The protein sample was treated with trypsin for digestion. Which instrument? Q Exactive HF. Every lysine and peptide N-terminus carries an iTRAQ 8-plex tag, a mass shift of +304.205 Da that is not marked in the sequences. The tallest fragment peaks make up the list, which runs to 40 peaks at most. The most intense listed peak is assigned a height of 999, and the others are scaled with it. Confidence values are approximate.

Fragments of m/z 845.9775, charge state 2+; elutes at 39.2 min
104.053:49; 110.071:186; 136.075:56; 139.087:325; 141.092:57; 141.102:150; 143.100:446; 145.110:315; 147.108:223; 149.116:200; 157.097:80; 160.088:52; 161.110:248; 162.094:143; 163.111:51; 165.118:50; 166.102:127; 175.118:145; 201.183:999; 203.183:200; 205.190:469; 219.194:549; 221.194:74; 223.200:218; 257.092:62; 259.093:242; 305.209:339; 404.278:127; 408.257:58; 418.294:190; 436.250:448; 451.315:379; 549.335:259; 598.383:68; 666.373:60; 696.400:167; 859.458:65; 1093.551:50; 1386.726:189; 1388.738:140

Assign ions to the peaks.
y1 +K at 451.315; y2 +F at 598.383; b1 +M at 436.250; b2 +L at 549.335; b3 +F at 696.400; b4 +Y at 859.458; b6 +SF at 1093.551; a1 at 408.257; imm. M at 104.053; imm. Y at 136.075; intact tag at 305.209

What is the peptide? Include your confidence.
MLFYSFFK
P(correct): 99%

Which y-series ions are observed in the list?
y1 and y2.

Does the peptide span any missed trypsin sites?
No.

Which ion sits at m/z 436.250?
m/z 436.250: b1, the first residue (M), charge 1+.